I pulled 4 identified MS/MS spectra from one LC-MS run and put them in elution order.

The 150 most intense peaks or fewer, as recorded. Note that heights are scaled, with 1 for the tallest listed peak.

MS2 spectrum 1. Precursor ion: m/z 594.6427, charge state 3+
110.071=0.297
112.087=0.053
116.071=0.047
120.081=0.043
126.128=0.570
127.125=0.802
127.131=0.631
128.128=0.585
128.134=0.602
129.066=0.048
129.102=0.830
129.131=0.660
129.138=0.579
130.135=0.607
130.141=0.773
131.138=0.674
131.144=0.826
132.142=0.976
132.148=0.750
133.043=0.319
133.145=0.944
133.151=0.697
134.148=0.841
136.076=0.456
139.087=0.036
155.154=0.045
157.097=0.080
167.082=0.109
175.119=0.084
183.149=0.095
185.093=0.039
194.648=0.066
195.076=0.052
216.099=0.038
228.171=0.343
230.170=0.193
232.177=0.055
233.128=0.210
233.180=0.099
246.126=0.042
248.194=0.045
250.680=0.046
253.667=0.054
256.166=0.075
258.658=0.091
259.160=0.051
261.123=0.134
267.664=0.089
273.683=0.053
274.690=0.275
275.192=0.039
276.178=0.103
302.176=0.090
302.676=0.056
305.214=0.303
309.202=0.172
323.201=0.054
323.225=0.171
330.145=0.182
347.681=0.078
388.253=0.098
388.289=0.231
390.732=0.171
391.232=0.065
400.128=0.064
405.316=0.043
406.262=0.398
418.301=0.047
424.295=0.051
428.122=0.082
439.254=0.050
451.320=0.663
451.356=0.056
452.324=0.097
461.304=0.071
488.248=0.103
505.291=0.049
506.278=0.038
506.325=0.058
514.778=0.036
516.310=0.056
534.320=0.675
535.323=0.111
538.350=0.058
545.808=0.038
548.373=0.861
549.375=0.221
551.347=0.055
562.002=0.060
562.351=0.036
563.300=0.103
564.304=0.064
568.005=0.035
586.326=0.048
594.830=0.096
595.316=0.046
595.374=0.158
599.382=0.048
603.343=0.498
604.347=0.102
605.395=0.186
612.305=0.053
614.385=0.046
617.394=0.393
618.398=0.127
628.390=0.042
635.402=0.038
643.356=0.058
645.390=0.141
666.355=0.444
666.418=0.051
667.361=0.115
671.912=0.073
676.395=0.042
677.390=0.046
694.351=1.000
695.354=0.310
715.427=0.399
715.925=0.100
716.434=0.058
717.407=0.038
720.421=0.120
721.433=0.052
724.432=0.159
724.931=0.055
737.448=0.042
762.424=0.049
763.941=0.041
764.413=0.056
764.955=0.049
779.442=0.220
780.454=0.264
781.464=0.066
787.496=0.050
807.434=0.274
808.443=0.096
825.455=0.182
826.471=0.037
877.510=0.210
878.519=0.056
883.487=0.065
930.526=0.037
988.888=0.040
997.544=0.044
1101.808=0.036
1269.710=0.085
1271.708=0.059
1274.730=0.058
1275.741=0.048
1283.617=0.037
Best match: [TMTpro]-TQC[Carbamidomethyl]IPYS[Phospho]PK[TMTpro]
Est. probability: 99%
PTMs: a TMTpro tag on the N-terminus, carbamidomethylation on C3, phosphorylation on S7 and a TMTpro tag on K9; Mass error: -1.0 ppm; Cleavages seen: 6 of 8; From protein: TATA box-binding protein-associated factor RNA polymerase I subunit D (TAF1D, Q9H5J8); Location: 34-42
Peak assignments:
| m/z | ion |
|---|---|
| 694.35 | b3 |
| 132.14 | reporter ion |
| 133.15 | reporter ion |
| 548.37 | y2 |
| 134.15 | reporter ion |
| 131.14 | reporter ion |
| 127.13 | reporter ion |
| 130.14 | reporter ion |
| 132.15 | reporter ion |
| 133.15 | reporter ion |
| 534.32 | b2 |
| 131.14 | reporter ion |
| 451.32 | y1 |
| 129.13 | reporter ion |
| 127.13 | reporter ion |
| 130.14 | reporter ion |
| 128.13 | reporter ion |
| 128.13 | reporter ion |
| 129.14 | reporter ion |
| 126.13 | reporter ion |
| 136.08 | imm(Y) |
| 666.36 | a3 |
| 406.26 | b1 |
| 617.39 | y3-H3PO4 |
| 133.04 | imm(C(cam)) |
| 695.35 | b3 13C |
| 305.21 | tag ion |
| 274.69 | y2 2+ |
| 807.43 | b4 |
| 780.45 | y4-H3PO4 |
| 549.38 | y2 13C |
| 779.44 | a4 |
| 877.51 | y5-H3PO4 |
| 233.13 | internal-PY-CO |
| 309.20 | y3-H3PO4 2+ |
| 390.73 | y4-H3PO4 2+ |
| 261.12 | internal-PY |
| 618.40 | y3-H3PO4 13C |
| 667.36 | a3 13C |
| 535.32 | b2 13C |
| 488.25 | y5 2+ |
| 452.32 | y1 13C |
| 808.44 | b4 13C |
| 428.12 | internal-PYS[Phospho] |
| 781.46 | y4-H3PO4 13C |
| 391.23 | y4-H3PO4 2+ 13C |
| 506.33 | a2 |
| 516.31 | b2-H2O |
| 878.52 | y5-H3PO4 13C |
| 439.25 | y5-H3PO4 2+ |
| 275.19 | y2 2+ 13C |

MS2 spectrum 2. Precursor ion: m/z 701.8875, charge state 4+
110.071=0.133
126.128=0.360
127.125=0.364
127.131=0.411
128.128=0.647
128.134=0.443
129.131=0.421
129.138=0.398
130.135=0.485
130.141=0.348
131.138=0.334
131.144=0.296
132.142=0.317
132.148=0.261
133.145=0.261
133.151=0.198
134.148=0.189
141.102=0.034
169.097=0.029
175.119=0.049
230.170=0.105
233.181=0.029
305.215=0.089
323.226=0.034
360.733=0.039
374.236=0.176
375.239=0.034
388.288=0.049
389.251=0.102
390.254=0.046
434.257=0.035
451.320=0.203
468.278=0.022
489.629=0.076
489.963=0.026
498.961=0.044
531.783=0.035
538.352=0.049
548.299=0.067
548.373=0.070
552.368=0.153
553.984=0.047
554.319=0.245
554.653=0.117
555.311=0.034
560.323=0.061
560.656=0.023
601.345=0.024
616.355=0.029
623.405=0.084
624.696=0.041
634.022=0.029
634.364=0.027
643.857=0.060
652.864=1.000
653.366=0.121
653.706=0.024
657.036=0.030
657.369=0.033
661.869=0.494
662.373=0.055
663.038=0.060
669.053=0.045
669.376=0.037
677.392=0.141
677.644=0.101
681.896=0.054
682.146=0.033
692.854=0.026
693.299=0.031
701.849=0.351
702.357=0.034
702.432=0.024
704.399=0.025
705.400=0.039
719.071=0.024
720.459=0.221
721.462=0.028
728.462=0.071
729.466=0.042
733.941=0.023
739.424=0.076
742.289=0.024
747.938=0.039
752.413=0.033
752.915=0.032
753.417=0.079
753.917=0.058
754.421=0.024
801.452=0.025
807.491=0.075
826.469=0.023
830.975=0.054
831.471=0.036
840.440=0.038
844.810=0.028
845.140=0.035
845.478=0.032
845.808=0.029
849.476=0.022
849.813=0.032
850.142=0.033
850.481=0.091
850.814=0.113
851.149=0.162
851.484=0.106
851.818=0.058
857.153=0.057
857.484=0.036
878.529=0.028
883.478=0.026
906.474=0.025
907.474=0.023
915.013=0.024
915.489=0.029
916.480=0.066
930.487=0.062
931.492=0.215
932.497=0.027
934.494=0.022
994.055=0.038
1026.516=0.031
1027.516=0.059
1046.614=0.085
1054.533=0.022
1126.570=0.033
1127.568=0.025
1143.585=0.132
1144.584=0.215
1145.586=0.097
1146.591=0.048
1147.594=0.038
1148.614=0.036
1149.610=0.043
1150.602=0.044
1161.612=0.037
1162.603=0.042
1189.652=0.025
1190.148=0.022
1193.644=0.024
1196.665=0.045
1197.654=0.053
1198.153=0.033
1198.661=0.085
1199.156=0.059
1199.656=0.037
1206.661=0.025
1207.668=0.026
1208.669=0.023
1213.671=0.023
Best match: [TMTpro]-ENPFNRK[TMTpro]PS[Phospho]PAASPATK[TMTpro]
Est. probability: 99%
PTMs: a TMTpro tag on the N-terminus, a TMTpro tag on K7, phosphorylation on S9 and a TMTpro tag on K17; Mass error: +0.2 ppm; Cleavages seen: 11 of 16; From protein: MICAL-like protein 1 (MICALL1, Q8N3F8); Location: 632-648
Peak assignments:
| m/z | ion |
|---|---|
| 128.13 | reporter ion |
| 130.14 | reporter ion |
| 128.13 | reporter ion |
| 129.13 | reporter ion |
| 127.13 | reporter ion |
| 129.14 | reporter ion |
| 127.13 | reporter ion |
| 126.13 | reporter ion |
| 130.14 | reporter ion |
| 131.14 | reporter ion |
| 132.14 | reporter ion |
| 131.14 | reporter ion |
| 133.15 | reporter ion |
| 132.15 | reporter ion |
| 720.46 | y4 |
| 451.32 | y1 |
| 133.15 | reporter ion |
| 134.15 | reporter ion |
| 552.37 | y2 |
| 677.39 | prec-H3PO4 4+ |
| 677.64 | prec-H3PO4 4+ 13C |
| 305.22 | tag ion |
| 1046.61 | y8 |
| 623.41 | y3 |
| 739.42 | b7-NH3 2+ |
| 807.49 | y5 |
| 548.30 | b2 |
| 830.98 | b9-H3PO4 2+ |
| 498.96 | b7 3+ |
| 747.94 | b7 2+ |
| 360.73 | y4 2+ |
| 994.06 | b13-H3PO4 2+ |
| 831.47 | b9-H3PO4 2+ 13C |
| 434.26 | b1 |
| 531.78 | b6 2+ |
| 878.53 | y6 |
| 721.46 | y4 13C |
| 915.01 | b11-H3PO4 2+ |

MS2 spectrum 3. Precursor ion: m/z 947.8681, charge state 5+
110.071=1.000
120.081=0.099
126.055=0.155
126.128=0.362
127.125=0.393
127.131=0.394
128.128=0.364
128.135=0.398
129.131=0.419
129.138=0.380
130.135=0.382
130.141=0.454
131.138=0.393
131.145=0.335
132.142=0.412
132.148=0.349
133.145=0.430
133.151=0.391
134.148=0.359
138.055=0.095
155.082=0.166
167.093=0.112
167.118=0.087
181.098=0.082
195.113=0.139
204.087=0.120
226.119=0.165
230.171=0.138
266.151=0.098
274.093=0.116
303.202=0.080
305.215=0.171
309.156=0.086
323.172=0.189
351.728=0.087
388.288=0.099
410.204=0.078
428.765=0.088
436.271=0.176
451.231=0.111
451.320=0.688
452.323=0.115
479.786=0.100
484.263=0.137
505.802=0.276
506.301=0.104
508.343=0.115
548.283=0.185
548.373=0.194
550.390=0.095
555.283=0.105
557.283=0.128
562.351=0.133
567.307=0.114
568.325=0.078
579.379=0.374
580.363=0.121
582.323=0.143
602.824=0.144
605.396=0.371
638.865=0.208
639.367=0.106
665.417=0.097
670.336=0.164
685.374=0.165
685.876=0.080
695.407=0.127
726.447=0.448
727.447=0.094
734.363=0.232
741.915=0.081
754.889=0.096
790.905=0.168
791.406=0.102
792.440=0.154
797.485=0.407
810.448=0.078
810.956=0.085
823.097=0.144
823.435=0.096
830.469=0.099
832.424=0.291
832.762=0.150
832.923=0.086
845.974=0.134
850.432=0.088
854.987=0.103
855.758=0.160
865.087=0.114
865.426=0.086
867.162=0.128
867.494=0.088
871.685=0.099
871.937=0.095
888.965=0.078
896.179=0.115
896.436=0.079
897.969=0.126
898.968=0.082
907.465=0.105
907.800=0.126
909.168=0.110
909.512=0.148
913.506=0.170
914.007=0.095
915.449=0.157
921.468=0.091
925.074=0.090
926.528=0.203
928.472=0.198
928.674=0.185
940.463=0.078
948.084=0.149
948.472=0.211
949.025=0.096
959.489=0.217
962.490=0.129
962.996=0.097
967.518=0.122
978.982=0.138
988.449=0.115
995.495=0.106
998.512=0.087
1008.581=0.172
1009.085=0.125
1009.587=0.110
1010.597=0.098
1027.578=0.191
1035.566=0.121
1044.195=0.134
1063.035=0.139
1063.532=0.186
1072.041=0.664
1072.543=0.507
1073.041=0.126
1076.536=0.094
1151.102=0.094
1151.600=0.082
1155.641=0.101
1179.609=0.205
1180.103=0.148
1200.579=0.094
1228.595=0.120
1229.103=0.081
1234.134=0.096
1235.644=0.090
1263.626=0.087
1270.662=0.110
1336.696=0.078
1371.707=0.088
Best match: [TMTpro]-VERLS[Phospho]SGPEQITLEASSTEGHPGAPSPQHTDQTEAFQK[TMTpro]
Est. probability: 90%
Alternative assignments: [TMTpro]-VERLSS[Phospho]GPEQITLEASSTEGHPGAPSPQHTDQTEAFQK[TMTpro], probability 5%
The peaks do not settle the modification site.
PTMs: a TMTpro tag on the N-terminus, phosphorylation on S5 and a TMTpro tag on K38; Mass error: -0.4 ppm; Cleavages seen: 19 of 37; From protein: Pyridoxal-dependent decarboxylase domain-containing protein 1 (PDXDC1, Q6P996); Location: 732-769
Peak assignments for the leading candidate:
| m/z | ion |
|---|---|
| 110.07 | imm(H) |
| 451.32 | y1 |
| 1072.04 | y17 2+ |
| 1072.54 | y17 2+ 13C |
| 130.14 | reporter ion |
| 726.45 | y3 |
| 133.15 | reporter ion |
| 129.13 | reporter ion |
| 132.14 | reporter ion |
| 797.49 | y4 |
| 128.14 | reporter ion |
| 127.13 | reporter ion |
| 131.14 | reporter ion |
| 127.13 | reporter ion |
| 133.15 | reporter ion |
| 130.14 | reporter ion |
| 129.14 | reporter ion |
| 579.38 | y2 |
| 128.13 | reporter ion |
| 126.13 | reporter ion |
| 134.15 | reporter ion |
| 132.15 | reporter ion |
| 131.15 | reporter ion |
| 832.42 | b12-H2O 2+ |
| 734.36 | b10 2+ |
| 959.49 | y14 2+ |
| 1179.61 | b20-H3PO4 2+ |
| 926.53 | y5 |
| 1027.58 | y6 |
| 323.17 | internal-PGAP |
| 1063.53 | y17-H2O 2+ 13C |
| 548.28 | b7-H2O 2+ |
| 436.27 | b5-H3PO4 2+ |
| 305.22 | tag ion |
| 913.51 | b14-H3PO4 2+ |
| 790.91 | b11 2+ |
| 155.08 | internal-GP |
| 226.12 | internal-PQ |
| 685.37 | b10-H3PO4 2+ |
| 670.34 | b9 2+ |
| 792.44 | b12-H3PO4 2+ |
| 1180.10 | b20-H3PO4 2+ 13C |
| 1063.04 | y17-H2O 2+ |
| 562.35 | y2-NH3 |
| 962.49 | b14 2+ |
| 557.28 | b7 2+ |
| 897.97 | b13 2+ |
| 1073.04 | y17 2+ 13C2 |
| 1228.60 | b20 2+ |
| 452.32 | y1 13C |
| 865.09 | b21 3+ |
| 1270.66 | y8 |
| 791.41 | b11 2+ 13C |
| 1155.64 | y7 |
| 479.79 | b6-H3PO4 2+ |
| 120.08 | imm(F) |
| 963.00 | b14 2+ 13C |
| 754.89 | y10 2+ |
| 914.01 | b14-H3PO4 2+ 13C |
| 727.45 | y3 13C |
| 1151.10 | b19-H3PO4 2+ |
| 1371.71 | y9 |
| 865.43 | b21 3+ 13C |
| 832.92 | b12-H2O 2+ 13C |
| 1151.60 | b19-H3PO4 2+ 13C |
| 741.92 | b11-H3PO4 2+ |
| 1229.10 | b20 2+ 13C |
| 685.88 | b10-H3PO4 2+ 13C |
| 410.20 | internal-PSPQ |
| 888.97 | b13-H2O 2+ |

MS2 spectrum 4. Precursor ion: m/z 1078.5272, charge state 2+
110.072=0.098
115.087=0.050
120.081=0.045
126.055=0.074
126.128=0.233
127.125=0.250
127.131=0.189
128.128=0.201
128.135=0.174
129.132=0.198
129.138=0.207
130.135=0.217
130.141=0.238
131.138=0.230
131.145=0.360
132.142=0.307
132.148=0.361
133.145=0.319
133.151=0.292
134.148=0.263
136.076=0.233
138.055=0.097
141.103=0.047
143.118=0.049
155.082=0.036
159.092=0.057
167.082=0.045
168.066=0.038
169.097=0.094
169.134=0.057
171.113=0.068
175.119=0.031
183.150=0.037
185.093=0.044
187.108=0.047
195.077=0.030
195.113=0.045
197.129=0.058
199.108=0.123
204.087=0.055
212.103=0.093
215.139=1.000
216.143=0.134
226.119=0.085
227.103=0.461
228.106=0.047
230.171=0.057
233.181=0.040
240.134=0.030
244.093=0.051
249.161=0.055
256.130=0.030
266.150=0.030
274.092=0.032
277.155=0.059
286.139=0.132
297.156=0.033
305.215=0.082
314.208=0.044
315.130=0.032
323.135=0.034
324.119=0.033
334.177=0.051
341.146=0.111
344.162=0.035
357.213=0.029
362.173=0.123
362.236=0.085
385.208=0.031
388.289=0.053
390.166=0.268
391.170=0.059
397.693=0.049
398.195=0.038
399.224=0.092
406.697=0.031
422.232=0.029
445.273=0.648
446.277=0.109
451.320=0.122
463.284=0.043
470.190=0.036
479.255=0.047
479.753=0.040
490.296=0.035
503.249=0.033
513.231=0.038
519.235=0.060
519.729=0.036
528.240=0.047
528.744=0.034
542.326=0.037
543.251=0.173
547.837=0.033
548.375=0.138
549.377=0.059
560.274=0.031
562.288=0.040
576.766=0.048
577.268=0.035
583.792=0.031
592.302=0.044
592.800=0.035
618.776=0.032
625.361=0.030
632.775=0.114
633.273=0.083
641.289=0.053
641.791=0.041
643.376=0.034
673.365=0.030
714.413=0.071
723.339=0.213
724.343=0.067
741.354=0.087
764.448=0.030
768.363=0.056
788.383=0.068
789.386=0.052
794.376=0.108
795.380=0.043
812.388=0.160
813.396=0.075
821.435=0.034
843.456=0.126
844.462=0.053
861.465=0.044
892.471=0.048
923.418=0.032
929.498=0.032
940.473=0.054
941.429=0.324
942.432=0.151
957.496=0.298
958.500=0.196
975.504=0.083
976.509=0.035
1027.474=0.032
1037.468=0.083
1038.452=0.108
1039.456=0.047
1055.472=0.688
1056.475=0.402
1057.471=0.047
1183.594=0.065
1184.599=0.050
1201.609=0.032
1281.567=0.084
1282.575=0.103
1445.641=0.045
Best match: [TMTpro]-GT[Phospho]PTAENPEYLGLDVPV
Est. probability: 99%
PTMs: a TMTpro tag on the N-terminus and phosphorylation on T2; Mass error: -0.6 ppm; Cleavages seen: 9 of 16; From protein: Receptor tyrosine-protein kinase erbB-2 (ERBB2, P04626); Location: 1239-1255
Peak assignments:
| m/z | ion |
|---|---|
| 215.14 | y2 |
| 1055.47 | b7 |
| 445.27 | b2-H3PO4 |
| 227.10 | internal-PE |
| 1056.48 | b7 13C |
| 132.15 | reporter ion |
| 131.15 | reporter ion |
| 941.43 | b6 |
| 133.15 | reporter ion |
| 132.14 | reporter ion |
| 957.50 | b7-H3PO4 |
| 133.15 | reporter ion |
| 390.17 | internal-PEY |
| 134.15 | reporter ion |
| 127.13 | reporter ion |
| 130.14 | reporter ion |
| 136.08 | imm(Y) |
| 126.13 | reporter ion |
| 131.14 | reporter ion |
| 130.14 | reporter ion |
| 723.34 | b4-H2O |
| 129.14 | reporter ion |
| 128.13 | reporter ion |
| 129.13 | reporter ion |
| 958.50 | b7-H3PO4 13C |
| 127.13 | reporter ion |
| 128.14 | reporter ion |
| 543.25 | b2 |
| 812.39 | b5 |
| 942.43 | b6 13C |
| 216.14 | y2 13C |
| 286.14 | internal-GLD |
| 843.46 | b6-H3PO4 |
| 199.11 | internal-PT |
| 341.15 | internal-ENP |
| 446.28 | b2-H3PO4 13C |
| 794.38 | b5-H2O |
| 1038.45 | b7-NH3 |
| 1282.58 | b9 13C |
| 212.10 | internal-NP |
| 399.22 | internal-LGLD |
| 741.35 | b4 |
| 362.24 | b1 |
| 1281.57 | b9 |
| 1037.47 | b7-H2O |
| 305.22 | tag ion |
| 813.40 | b5 13C |
| 714.41 | b5-H3PO4 |
| 171.11 | internal-LG |
| 724.34 | b4-H2O 13C |
| 1183.59 | b9-H3PO4 |
| 277.16 | internal-YL |
| 391.17 | internal-PEY 13C |
| 197.13 | y2-H2O |
| 249.16 | internal-YL-CO |
| 844.46 | b6-H3PO4 13C |
| 244.09 | internal-EN |
| 334.18 | internal-YLG |
| 1184.60 | b9-H3PO4 13C |
| 143.12 | internal-LG-CO |
| 228.11 | internal-PE 13C |
| 1039.46 | b7-NH3 13C |
| 1057.47 | b7 13C2 |
| 314.21 | y3 |
| 795.38 | b5-H2O 13C |
| 513.23 | internal-PTAEN |
| 470.19 | internal-ENPE |
| 643.38 | b4-H3PO4 |
| 323.14 | internal-ENP-H2O |
| 503.25 | internal-PEYL |
| 1027.47 | a7 |
| 315.13 | internal-AEN |
| 923.42 | b6-H2O |
| 385.21 | internal-GLDV |
| 560.27 | internal-PEYLG |

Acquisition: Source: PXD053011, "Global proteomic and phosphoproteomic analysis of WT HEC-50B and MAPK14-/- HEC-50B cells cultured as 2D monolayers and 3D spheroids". Species sampled: Homo sapiens. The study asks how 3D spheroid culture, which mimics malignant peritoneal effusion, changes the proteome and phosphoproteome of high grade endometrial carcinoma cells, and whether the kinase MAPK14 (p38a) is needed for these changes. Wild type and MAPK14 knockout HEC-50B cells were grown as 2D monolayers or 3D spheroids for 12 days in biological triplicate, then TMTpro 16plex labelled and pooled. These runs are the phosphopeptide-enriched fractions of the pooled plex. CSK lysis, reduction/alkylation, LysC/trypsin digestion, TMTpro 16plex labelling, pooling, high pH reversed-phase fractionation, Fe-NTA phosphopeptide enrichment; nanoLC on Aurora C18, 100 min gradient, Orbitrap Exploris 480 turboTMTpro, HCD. Experimental condition: strain: HEC-50B; material: cells; time: 12 days culture; extract: phosphopeptides (Fe-NTA enrichment); mixed conditions: wild type and MAPK14 knockout, 2D monolayer and 3D spheroid; fraction: 4. Enzyme: trypsin. Instrument: Orbitrap Exploris 480, HCD.